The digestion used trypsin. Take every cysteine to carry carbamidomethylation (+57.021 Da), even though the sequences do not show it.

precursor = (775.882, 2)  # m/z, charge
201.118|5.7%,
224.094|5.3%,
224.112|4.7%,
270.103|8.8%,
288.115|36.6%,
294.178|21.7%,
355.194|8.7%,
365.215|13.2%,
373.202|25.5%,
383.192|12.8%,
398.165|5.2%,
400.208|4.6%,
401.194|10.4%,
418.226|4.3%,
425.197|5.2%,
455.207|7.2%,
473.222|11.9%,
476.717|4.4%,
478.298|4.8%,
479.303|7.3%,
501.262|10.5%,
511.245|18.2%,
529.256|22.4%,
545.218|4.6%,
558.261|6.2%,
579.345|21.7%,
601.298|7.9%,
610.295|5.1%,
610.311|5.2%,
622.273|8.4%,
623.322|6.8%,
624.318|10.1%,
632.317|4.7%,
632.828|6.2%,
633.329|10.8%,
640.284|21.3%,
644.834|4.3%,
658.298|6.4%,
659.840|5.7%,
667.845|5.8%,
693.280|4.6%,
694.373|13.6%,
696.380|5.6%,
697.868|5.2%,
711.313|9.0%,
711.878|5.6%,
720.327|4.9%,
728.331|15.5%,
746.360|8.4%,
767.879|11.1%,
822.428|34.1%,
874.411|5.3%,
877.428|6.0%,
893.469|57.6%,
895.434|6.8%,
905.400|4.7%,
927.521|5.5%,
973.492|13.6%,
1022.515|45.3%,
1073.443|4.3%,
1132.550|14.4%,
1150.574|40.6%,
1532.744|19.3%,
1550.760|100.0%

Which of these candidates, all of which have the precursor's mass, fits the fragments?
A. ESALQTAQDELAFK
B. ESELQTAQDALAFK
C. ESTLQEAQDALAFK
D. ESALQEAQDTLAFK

ESALQEAQDTLAFK (D).

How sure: near certain, 99%
Fragment assignments:
270.103  b3-H2O
288.115  b3
294.178  y2
365.215  y3
383.192  b4-H2O
478.298  y4
501.262  a5
511.245  b5-H2O
529.256  b5
579.345  y5
623.322  y11-H2O²⁺
640.284  b6-H2O
658.298  b6
667.845  y12²⁺
694.373  y6
822.428  y7
893.469  y8
1022.515  y9
1132.550  y10-H2O
1550.760  precursor